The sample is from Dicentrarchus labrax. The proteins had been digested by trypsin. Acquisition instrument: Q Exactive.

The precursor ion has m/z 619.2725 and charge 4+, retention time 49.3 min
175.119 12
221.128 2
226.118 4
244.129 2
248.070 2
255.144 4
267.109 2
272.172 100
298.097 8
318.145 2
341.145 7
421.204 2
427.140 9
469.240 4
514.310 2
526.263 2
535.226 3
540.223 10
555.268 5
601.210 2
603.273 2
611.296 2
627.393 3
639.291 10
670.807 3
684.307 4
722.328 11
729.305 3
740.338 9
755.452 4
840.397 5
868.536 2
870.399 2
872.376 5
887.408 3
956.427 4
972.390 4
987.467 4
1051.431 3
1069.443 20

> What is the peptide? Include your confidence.
C[+57.0215]HELVTFSC[+57.0215]PGADKGPDTDDPR
Probability correct: 99%

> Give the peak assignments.
y1 175.119; int(PGA) 226.118; int(DK) 244.129; int(SC[+57.0215]) 248.070; y2-NH3 255.144; int(HE) 267.109; y2 272.172; b2 298.097; int(PGAD) 341.145; b3 427.140; int(PGADK) 469.240; int(PGADKG) 526.263; b4 540.223; y5 603.273; a5 611.296; b5 639.291; y13^2 670.807; b6-H2O 722.328; b6 740.338; y8 872.376; b7 887.408; b8-H2O 956.427

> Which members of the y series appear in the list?
y1, y2, y5, y8 and y13.